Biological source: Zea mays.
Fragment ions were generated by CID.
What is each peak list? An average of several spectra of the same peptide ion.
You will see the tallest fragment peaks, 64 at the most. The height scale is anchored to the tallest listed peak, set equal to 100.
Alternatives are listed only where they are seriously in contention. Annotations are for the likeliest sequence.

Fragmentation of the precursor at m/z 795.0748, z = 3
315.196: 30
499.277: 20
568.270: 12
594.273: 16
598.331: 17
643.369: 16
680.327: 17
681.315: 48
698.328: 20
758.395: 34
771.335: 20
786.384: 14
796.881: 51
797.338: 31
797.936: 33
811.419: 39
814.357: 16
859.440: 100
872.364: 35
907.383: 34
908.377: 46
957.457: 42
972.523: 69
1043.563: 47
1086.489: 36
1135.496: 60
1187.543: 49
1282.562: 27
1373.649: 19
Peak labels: [(315.20, "y_3"), (643.37, "y_6"), (680.33, "b_7-H2O"), (681.32, "b_7-NH3"), (758.40, "y_7"), (811.42, "b_8"), (859.44, "y_8"), (972.52, "y_9"), (1043.56, "y_10")]
Hits:
* GLQDIGNIESQGQALTDQTVAPK, probability 90%
Elemental formula: C100H167N29O38; Monoisotopic mass: 2382.2027 Da; Share of listed intensity explained: 40%; Bond coverage: 7 of 22